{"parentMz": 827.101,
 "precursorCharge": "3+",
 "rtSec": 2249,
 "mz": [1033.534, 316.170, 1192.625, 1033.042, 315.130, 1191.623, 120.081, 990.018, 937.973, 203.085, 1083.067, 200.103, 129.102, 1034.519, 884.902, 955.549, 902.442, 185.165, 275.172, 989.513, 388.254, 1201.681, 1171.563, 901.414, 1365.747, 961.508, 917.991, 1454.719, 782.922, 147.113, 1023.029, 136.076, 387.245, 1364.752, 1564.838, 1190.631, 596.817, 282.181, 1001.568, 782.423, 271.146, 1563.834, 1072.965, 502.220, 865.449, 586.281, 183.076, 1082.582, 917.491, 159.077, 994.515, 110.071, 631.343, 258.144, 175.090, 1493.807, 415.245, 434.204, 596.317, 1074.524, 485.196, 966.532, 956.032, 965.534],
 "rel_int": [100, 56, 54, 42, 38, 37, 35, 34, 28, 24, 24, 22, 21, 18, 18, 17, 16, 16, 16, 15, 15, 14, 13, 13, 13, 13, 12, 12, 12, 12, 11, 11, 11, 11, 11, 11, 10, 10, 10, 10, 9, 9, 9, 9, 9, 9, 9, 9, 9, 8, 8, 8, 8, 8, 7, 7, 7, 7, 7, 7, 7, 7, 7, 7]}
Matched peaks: 129.102 = y1-H2O; 136.076 = imm(Y); 147.113 = y1; 175.090 = a2; 203.085 = b2; 258.144 = y3-NH3; 275.172 = y3; 316.170 = b3; 387.245 = a4; 388.254 = y4; 415.245 = b4; 631.343 = y6; 782.423 = y14^2; 782.922 = y14^2 M+1; 917.491 = y17^2; 917.991 = y17^2 M+1; 989.513 = y19^2; 990.018 = y19^2 M+1; 1001.568 = y9; 1033.042 = y20^2; 1082.582 = y21^2; 1190.631 = y23^2; 1201.681 = y11; 1364.752 = y12; 1365.747 = y12 M+1; 1563.834 = y14; 1564.838 = y14 M+1
Leading candidate: VCLVSGSGNVAQYTVEKLNELGAK
Posterior probability: 0.99
PTMs: none
Formula: C107H179N29O36S

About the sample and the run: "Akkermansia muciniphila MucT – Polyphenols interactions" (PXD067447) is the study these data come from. The analysed material came from Akkermansia muciniphila ATCC BAA-835. Recorded for this sample: strain: MucT (ATCC BAA-835); material: cells; medium: basal medium; treatment: vehicle control; time: 21 h. The protease used was trypsin. Spectra were acquired by HCD fragmentation; the instrument was Orbitrap Exploris 480.